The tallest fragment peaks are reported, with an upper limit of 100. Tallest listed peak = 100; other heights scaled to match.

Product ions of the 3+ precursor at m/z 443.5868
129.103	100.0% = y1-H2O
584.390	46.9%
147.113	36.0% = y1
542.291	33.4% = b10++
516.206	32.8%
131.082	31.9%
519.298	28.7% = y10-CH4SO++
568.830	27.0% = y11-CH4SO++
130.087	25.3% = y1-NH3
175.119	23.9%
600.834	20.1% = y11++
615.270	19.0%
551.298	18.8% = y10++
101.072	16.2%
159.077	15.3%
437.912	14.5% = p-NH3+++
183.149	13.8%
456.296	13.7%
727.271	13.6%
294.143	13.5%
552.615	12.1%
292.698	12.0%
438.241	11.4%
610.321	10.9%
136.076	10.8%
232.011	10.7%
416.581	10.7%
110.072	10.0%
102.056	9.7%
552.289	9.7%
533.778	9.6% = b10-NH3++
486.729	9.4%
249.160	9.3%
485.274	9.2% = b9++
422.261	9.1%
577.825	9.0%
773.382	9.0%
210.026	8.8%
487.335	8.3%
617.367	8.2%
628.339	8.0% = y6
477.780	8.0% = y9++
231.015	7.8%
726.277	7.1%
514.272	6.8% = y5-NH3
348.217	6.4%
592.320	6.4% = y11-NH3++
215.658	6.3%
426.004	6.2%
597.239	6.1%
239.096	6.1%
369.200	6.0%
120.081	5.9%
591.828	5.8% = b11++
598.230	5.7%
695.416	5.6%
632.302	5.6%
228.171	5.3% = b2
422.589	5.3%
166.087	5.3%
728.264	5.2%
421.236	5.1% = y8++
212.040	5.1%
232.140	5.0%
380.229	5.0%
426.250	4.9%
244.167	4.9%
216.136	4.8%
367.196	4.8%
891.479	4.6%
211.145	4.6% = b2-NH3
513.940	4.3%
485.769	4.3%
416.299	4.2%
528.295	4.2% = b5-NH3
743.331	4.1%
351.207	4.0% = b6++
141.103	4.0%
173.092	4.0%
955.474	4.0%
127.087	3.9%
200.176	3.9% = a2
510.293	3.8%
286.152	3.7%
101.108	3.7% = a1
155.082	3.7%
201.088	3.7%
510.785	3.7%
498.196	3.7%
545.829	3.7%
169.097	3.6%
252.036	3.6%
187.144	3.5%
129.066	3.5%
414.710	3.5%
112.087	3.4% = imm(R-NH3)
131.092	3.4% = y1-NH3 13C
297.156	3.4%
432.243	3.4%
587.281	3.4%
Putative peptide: KVM[+15.9949]LGRPGNNVK
Match probability: 0.99
PTMs: oxidation on M3
Formula: C56H101N19O16S
Monoisotopic mass: 1327.7394 Da
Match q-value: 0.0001
Source protein: Obg-like ATPase 1 (OLA1, D8LSE9)
Residues: 14-25
Species: Ectocarpus siliculosus
Order not shown by the fragments: G5-R6, P7-N9

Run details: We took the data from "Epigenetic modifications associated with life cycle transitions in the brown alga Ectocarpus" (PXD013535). Sample organism: Ectocarpus siliculosus. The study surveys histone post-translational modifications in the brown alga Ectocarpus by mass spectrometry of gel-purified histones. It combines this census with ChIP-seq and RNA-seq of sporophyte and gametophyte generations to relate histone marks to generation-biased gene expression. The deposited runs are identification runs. Digestion: trypsin. The fragmentation method was HCD, and the measurements were made on Q Exactive HF-X.